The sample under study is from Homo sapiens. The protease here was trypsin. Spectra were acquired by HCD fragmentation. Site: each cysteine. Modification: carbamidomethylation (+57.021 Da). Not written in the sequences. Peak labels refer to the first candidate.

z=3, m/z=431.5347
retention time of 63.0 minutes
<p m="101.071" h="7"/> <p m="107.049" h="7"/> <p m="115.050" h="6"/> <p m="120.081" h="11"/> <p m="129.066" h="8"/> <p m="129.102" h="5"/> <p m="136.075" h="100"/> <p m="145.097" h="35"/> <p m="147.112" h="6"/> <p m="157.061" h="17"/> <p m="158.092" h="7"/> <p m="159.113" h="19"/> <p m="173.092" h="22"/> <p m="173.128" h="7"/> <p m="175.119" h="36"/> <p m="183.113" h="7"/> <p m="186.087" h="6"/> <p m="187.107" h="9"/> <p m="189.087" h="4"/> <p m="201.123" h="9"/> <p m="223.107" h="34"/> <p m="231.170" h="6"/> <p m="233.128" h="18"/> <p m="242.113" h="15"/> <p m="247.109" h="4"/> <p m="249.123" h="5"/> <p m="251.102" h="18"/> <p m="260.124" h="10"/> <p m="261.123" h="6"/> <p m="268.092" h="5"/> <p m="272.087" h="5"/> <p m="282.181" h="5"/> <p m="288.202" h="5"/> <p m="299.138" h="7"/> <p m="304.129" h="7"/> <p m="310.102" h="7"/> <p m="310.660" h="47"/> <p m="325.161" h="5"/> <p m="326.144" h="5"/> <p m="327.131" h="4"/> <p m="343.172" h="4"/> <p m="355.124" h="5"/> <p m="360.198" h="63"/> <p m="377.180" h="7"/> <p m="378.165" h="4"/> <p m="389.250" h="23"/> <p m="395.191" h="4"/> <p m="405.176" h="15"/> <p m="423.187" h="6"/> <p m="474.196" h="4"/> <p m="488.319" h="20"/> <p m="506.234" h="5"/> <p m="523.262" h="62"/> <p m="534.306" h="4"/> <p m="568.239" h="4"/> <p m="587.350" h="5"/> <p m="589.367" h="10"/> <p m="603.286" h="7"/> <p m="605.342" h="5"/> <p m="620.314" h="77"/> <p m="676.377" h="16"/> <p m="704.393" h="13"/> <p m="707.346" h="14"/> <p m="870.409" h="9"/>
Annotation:
| m/z | ion |
|---|---|
| 101.07 | immonium Q |
| 136.08 | immonium Y |
| 145.10 | a(2) |
| 158.09 | y(1)-17 |
| 173.09 | b(2) |
| 175.12 | y(1) |
| 186.09 | internal GQ |
| 223.11 | internal SY-28 |
| 233.13 | internal PY-28 |
| 242.11 | b(3)-18 |
| 251.10 | internal SY |
| 260.12 | b(3) |
| 261.12 | internal PY |
| 299.14 | internal YY-28 |
| 310.66 | y(5)^2 |
| 327.13 | internal YY |
| 343.17 | y(3)-17 |
| 360.20 | y(3) |
| 395.19 | a(4) |
| 405.18 | b(4)-18 |
| 423.19 | b(4) |
| 506.23 | y(4)-17 |
| 523.26 | y(4) |
| 568.24 | b(5)-18 |
| 603.29 | y(5)-17 |
| 620.31 | y(5) |
| 707.35 | y(6) |
| 870.41 | y(7) |
Top candidate: TASYYSPYGQR
Chance of being right: 99%
Modifications: none; Elemental formula: C58H81N15O19; Monoisotopic mass: 1291.5833 Da; Mass error: -0.8 ppm; Cleavages seen: 8 of 10